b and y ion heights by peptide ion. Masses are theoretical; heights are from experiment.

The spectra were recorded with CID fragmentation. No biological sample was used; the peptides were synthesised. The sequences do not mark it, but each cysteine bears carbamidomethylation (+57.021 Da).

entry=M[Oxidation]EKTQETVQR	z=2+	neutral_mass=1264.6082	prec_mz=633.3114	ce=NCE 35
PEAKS
861.442;100 (y7)
503.294;65 (y4)
495.272;39 (y8^2+)
760.395;37 (y6)
989.537;30 (y8)
559.794;28 (y9^2+)
432.692;23 (b7^2+)
1118.580;18 (y9)
405.180;16 (b3)
763.329;16 (b6)
1091.504;11 (b9)
402.246;9 (y3)
277.085;7 (b2)
431.225;5 (y7^2+)
864.377;5 (b7)
382.168;4 (b6^2+)
506.228;4 (b4)
546.255;4 (b9^2+)
632.336;2 (y5)
634.286;2 (b5)

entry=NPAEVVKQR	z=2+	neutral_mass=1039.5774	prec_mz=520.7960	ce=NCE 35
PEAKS
463.775;100 (y8^2+)
758.452;44 (y6)
629.409;36 (y5)
415.248;33 (y7^2+)
530.341;27 (y4)
431.272;25 (y3)
303.178;21 (y2)
412.183;20 (b4)
511.251;18 (b5)
829.489;14 (y7)
212.103;13 (b2)
265.674;13 (y4^2+)
610.320;11 (b6)
283.140;10 (b3)
175.119;5 (y1)
866.473;4 (b8)
379.730;3 (y6^2+)
315.208;2 (y5^2+)
738.414;2 (b7)

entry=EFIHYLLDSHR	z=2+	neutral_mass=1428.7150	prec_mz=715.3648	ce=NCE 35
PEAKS
903.468;100 (y7)
740.405;82 (y6)
399.210;68 (y3)
520.767;65 (y8^2+)
627.321;43 (y5)
514.237;40 (y4)
1031.520;39 (b8)
1040.527;37 (y8)
690.325;32 (b5)
577.309;30 (y9^2+)
527.261;26 (b4)
803.409;24 (b6)
650.844;23 (y10^2+)
628.309;21 (b10^2+)
916.493;21 (b7)
1118.552;11 (b9)
277.118;10 (b2)
1255.611;8 (b10)
559.779;6 (b9^2+)
1153.611;6 (y9)
452.238;5 (y7^2+)
312.178;4 (y2)
390.202;3 (b3)
516.263;3 (b8^2+)
1300.680;3 (y10)
402.208;2 (b6^2+)
314.164;1 (y5^2+)
458.750;1 (b7^2+)

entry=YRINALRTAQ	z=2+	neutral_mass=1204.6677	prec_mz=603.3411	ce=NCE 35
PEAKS
886.510;100 (y8)
530.307;76 (b9^2+)
588.346;48 (y5)
773.426;39 (y7)
444.264;34 (b7^2+)
494.788;34 (b8^2+)
887.521;30 (b7)
731.420;27 (b6)
320.172;25 (b2)
1042.612;24 (y9)
659.383;20 (y6)
547.299;16 (b4)
475.262;12 (y4)
521.809;12 (y9^2+)
618.336;10 (b5)
433.256;6 (b3)
218.114;3 (y2)
319.161;3 (y3)
330.195;3 (y6^2+)
366.214;3 (b6^2+)
1059.606;3 (b9)
387.217;2 (y7^2+)

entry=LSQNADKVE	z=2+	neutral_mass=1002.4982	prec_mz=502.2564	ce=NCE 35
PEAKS
856.452;100 (b8)
490.251;36 (y4)
757.384;34 (b7)
402.198;31 (y7^2+)
675.331;27 (y6)
281.148;25 (y5^2+)
428.730;22 (b8^2+)
561.288;18 (y5)
148.060;14 (y1)
445.714;13 (y8^2+)
247.129;12 (y2)
443.225;11 (b4)
890.421;11 (y8)
375.224;10 (y3)
803.389;9 (y7)
201.123;7 (b2)
629.289;7 (b6)
514.262;5 (b5)
379.196;3 (b7^2+)
329.182;2 (b3)

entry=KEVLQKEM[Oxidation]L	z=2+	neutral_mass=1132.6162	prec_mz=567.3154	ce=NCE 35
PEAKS
536.275;100 (y4)
470.297;68 (b4)
876.486;51 (y7)
1005.529;47 (y8)
777.417;43 (y6)
501.768;36 (b8^2+)
664.333;28 (y5)
726.451;21 (b6)
357.213;19 (b3)
598.356;19 (b5)
258.145;13 (b2)
855.493;13 (b7)
279.137;11 (y2)
408.180;6 (y3)
428.250;4 (b7^2+)